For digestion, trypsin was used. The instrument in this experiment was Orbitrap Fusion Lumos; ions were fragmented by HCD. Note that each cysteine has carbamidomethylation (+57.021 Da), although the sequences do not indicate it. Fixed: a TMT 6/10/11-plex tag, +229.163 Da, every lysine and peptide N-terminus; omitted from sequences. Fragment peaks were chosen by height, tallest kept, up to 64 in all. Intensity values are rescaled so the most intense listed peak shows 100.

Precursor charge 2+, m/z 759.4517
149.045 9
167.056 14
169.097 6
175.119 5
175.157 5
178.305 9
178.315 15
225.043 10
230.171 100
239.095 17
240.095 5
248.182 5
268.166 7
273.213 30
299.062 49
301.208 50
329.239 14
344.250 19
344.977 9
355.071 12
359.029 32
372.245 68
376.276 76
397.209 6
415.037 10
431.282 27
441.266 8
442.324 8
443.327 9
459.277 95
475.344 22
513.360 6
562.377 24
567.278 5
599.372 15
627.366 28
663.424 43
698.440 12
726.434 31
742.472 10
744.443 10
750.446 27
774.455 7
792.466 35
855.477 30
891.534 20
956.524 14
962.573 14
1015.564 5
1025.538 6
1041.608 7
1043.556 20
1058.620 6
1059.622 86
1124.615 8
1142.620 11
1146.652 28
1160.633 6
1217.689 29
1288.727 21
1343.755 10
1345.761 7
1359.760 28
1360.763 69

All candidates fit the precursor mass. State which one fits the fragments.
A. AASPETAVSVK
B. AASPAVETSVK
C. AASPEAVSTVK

The answer is AASPAVETSVK, option B. The number of matched b and y ions is 13 for A, 19 for B and 13 for C.

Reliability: high, 99%
Identified fragments: 376.276: y1 +K | 475.344: y2 +V | 562.377: y3 +S | 663.424: y4 +T | 792.466: y5 +E | 891.534: y6 +V | 962.573: y7 +A | 1059.622: y8 +P | 1146.652: y9 +S | 1217.689: y10 +A | 301.208: b1 +A | 372.245: b2 +A | 459.277: b3 +S | 627.366: b5 +PA | 726.434: b6 +V | 855.477: b7 +E | 956.524: b8 +T | 1043.556: b9 +S | 1142.620: b10 +V | 774.455: y5-H2O | 1041.608: y8-H2O | 441.266: b3-H2O | 1025.538: b9-H2O | 1124.615: b10-H2O | 273.213: a1 | 344.250: a2 | 431.282: a3 | 599.372: a5 | 698.440: a6 | 1015.564: a9 | 750.446: p-H2O 2+ | 169.097: int. PA | 268.166: int. PAV | 397.209: int. PAVE | 230.171: tag ion